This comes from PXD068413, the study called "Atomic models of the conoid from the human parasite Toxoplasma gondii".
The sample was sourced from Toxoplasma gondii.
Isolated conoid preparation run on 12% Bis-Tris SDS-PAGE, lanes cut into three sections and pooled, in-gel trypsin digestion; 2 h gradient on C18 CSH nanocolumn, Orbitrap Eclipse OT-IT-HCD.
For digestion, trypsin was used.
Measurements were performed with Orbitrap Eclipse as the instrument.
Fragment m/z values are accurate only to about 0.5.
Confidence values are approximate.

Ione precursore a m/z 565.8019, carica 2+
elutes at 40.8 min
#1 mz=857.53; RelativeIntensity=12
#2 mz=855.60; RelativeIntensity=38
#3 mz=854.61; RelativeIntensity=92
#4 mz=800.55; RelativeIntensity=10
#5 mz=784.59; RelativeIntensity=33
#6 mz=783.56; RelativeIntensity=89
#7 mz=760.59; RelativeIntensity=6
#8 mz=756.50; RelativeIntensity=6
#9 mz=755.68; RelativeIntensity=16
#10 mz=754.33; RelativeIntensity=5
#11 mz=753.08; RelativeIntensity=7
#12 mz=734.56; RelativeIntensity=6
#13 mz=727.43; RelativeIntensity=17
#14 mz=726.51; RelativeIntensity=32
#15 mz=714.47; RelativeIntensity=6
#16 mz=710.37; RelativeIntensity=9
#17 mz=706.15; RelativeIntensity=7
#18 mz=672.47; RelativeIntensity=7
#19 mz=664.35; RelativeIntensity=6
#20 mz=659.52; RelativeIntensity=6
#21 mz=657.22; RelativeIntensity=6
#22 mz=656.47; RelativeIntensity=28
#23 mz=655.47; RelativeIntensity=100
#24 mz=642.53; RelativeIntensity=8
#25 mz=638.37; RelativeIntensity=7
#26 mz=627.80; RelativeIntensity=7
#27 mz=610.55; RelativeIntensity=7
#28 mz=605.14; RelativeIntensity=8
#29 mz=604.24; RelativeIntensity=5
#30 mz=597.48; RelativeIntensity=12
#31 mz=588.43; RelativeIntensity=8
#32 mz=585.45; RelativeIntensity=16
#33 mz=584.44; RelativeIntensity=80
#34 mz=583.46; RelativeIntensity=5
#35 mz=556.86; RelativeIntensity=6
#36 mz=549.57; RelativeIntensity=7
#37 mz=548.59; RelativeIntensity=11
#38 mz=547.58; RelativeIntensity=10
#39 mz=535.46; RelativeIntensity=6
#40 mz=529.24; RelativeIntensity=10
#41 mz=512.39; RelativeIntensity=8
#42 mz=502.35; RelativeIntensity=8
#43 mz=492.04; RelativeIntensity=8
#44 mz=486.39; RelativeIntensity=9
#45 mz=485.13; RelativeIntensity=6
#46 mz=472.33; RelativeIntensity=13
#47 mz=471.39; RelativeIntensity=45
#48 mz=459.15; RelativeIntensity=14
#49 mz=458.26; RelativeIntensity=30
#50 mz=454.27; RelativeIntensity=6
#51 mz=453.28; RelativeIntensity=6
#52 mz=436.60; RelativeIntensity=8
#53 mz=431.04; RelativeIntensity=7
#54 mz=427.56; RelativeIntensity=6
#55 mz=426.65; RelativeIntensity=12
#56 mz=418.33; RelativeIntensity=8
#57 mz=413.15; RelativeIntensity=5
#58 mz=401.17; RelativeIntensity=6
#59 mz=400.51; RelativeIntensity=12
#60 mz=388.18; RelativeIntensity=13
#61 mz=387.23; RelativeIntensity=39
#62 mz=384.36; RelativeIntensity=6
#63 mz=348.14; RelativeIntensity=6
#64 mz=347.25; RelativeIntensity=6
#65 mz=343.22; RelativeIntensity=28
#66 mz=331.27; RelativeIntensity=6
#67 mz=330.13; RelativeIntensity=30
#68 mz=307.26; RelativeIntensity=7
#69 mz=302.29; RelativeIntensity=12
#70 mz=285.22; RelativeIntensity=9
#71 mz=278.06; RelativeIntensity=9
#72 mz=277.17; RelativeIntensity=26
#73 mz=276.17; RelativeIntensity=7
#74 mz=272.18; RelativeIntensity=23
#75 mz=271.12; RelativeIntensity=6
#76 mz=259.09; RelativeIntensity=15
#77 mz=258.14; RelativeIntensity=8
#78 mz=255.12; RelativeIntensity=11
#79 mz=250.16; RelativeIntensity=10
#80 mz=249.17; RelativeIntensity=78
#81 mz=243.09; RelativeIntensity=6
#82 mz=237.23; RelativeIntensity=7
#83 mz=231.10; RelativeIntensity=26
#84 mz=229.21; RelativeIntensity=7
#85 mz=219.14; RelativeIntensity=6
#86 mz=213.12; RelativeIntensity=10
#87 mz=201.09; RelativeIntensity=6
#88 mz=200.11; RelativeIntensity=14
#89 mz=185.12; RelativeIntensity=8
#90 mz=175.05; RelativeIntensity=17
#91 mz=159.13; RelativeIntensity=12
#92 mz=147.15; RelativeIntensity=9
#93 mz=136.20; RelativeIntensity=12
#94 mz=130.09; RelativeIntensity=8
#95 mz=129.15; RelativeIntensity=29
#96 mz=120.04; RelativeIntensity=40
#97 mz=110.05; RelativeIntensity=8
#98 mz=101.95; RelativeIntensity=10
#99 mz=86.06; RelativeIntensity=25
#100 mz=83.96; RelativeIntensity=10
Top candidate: EFAGAALQAPR
Match probability: 99%
Precursor mass error: +1.1 ppm; Intensity explained: 61%; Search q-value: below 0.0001; Protein match: Transmembrane protein (TGME49_225160, S8F0M7); Position in protein: 309-319; Species: Toxoplasma gondii; Neutral mass: 1129.589 Da; Residues the ladder does not order: E1-F2
What each peak is: 86.06 -> immonium L/I, 120.04 -> immonium F, 175.05 -> y_1, 249.17 -> a_2, 259.09 -> b_2-H2O, 272.18 -> y_2, 277.17 -> b_2, 330.13 -> b_3-H2O, 343.22 -> y_3, 348.14 -> b_3, 387.23 -> b_4-H2O, 388.18 -> b_4-H2O M+1, 453.28 -> y_4-H2O, 454.27 -> y_4-NH3, 458.26 -> b_5-H2O, 471.39 -> y_4, 472.33 -> y_4 M+1, 529.24 -> b_6-H2O, 584.44 -> y_5, 585.45 -> y_5 M+1, 655.47 -> y_6, 656.47 -> y_6 M+1, 726.51 -> y_7, 727.43 -> y_7 M+1, 783.56 -> y_8, 784.59 -> y_8 M+1, 854.61 -> y_9, 855.60 -> y_9 M+1